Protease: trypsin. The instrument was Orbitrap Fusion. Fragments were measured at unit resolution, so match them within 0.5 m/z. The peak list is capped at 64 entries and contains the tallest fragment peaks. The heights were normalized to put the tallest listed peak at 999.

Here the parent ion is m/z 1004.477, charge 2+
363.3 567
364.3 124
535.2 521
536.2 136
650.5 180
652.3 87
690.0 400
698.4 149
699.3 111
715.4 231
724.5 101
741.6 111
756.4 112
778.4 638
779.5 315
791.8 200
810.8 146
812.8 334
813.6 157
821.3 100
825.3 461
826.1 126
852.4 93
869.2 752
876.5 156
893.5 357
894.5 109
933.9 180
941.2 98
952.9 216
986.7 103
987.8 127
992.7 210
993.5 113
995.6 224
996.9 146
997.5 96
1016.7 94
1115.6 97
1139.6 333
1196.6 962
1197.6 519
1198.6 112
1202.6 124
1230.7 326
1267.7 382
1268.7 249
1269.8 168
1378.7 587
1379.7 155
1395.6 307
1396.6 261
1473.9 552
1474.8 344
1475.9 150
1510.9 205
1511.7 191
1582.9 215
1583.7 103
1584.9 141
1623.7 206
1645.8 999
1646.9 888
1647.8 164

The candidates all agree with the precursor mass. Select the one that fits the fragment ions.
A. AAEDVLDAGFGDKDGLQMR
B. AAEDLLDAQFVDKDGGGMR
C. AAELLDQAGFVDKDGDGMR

C: AAELLDQAGFVDKDGDGMR. The b and y ion matches total 2 for A, 6 for B and 22 for C.

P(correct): 99%
Annotated peaks: y3 = 363.3; y5 = 535.2; y6 = 650.5; y7 = 778.4; y8 = 893.5; y9 = 992.7; y10 = 1139.6; y11 = 1196.6; y12 = 1267.7; y13 = 1395.6; y13^2 = 698.4; y14 = 1510.9; y15 = 1623.7; y16^2 = 869.2; y17^2 = 933.9; b7 = 741.6; b10 = 1016.7; b11 = 1115.6; b12 = 1230.7; b14 = 1473.9; b16 = 1645.8; y8-NH3 = 876.5; b7-NH3 = 724.5; b9-NH3 = 852.4; y15^2 or b8 = 812.8; p-H2O^2 = 995.6; y3 isotope = 364.3; y5 isotope = 536.2; y7 isotope = 779.5; y8 isotope = 894.5; y9 isotope = 993.5; y11 isotope = 1197.6; y12 isotope = 1268.7; y13 isotope = 1396.6; b14 isotope = 1474.8; y14 isotope = 1511.7; b16 isotope = 1646.9